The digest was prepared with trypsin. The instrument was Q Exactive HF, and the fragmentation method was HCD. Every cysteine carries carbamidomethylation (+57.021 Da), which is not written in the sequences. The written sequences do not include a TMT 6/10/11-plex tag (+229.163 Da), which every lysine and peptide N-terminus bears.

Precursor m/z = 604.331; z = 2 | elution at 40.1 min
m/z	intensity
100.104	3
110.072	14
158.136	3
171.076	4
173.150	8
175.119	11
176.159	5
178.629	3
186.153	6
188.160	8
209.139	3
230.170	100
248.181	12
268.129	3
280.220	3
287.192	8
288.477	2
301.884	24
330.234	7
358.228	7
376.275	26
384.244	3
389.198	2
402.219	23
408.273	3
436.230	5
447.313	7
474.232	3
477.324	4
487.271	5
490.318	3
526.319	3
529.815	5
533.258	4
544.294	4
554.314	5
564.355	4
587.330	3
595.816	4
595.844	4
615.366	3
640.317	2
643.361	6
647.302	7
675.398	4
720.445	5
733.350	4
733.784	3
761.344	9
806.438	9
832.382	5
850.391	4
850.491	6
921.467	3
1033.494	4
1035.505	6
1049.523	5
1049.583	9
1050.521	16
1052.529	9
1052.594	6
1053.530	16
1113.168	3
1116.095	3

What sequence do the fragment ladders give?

The precursor sits at m/z 604.331 with charge 2+, so the neutral mass is 1206.647 Da.

The y series is read from the C-terminus and starts from water plus a proton (19.018):
y1 376.275: +357.257 = K(+229.16)
y2 447.313: +71.038 = A
y4 675.398: +228.085 = perhaps M + P, or N + N (order unknown)
y5 806.438: +131.040 = M
y6 921.467: +115.029 = D
What remains between the final y ion and the whole peptide (MH+)? 286.19 = G with the terminal +229.16

b series, read from the N-terminus, starting from a proton (1.007):
b1 287.192: +286.185 = G with the terminal +229.16
b2 402.219: +115.027 = D
b3 533.258: +131.039 = M
b4 647.302: +114.044 = N
b5 761.344: +114.042 = N
b6 832.382: +71.038 = A
The last b ion falls 357.26 short of MH+ minus water, which corresponds to K(+229.16)

Spectrum assigned to GDMNNAK (calc. 1206.643 Da).

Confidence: secure, 99%
What each peak is: 376.275 (y1), 447.313 (y2), 675.398 (y4), 806.438 (y5), 921.467 (y6), 287.192 (b1), 402.219 (b2), 533.258 (b3), 647.302 (b4), 761.344 (b5), 832.382 (b6), 733.350 (a5), 595.816 (prec-17^2), 230.170 (tag ion)